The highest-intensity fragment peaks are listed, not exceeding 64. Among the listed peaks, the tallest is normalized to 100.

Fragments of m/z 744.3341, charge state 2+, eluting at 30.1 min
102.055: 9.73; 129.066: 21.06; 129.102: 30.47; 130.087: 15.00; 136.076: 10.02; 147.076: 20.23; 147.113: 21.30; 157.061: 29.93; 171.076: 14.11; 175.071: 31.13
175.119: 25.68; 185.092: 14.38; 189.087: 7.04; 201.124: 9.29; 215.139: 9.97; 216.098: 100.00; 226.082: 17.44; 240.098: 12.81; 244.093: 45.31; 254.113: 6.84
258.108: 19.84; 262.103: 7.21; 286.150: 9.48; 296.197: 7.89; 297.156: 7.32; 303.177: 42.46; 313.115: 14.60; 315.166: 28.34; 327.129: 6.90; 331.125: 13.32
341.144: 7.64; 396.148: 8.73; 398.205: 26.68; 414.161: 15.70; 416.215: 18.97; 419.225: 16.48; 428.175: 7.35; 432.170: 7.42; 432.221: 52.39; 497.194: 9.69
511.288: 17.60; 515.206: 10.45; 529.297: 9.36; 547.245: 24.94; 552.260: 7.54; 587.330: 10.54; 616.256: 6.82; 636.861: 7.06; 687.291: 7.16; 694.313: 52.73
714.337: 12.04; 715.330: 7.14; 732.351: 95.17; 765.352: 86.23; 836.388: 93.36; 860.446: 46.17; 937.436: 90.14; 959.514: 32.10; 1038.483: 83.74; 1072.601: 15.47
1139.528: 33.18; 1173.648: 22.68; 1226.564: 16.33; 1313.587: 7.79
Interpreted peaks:
| m/z | ion |
|---|---|
| 102.055 | immonium E |
| 147.076 | a2+ |
| 157.061 | b2-H2O+ |
| 171.076 | int(ST-H2O) |
| 175.071 | b2+ |
| 175.119 | y1+ |
| 189.087 | int(ST) |
| 240.098 | int(EQ-H2O) |
| 244.093 | b3-H2O+ |
| 258.108 | int(EQ) |
| 262.103 | b3+ |
| 286.150 | y2-NH3+ |
| 303.177 | y2+ |
| 331.125 | b4-H2O+ |
| 432.170 | b5-H2O+ |
| 432.221 | y3+ |
| 547.245 | y4+ |
| 694.313 | y5+ |
| 765.352 | y6+ |
| 836.388 | y7+ |
| 937.436 | y8+ |
| 1038.483 | y9+ |
| 1139.528 | y10+ |
| 1226.564 | y11+ |
| 1313.587 | y12+ |
Peptide candidates:
1. SSSSTTTAAFDEQR, probability 0.99
Formula: C59H94N18O27
Precursor mass error: +0.0 ppm
Explained intensity: 53%
Cleavages seen: 12 of 13
From protein: La-related protein 1 (larp, Q9VAW5)
Order not fixed by the main ion series: none

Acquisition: The material is from Drosophila melanogaster. Cleavage enzyme: trypsin. Acquisition details: instrument Q Exactive, fragmentation HCD.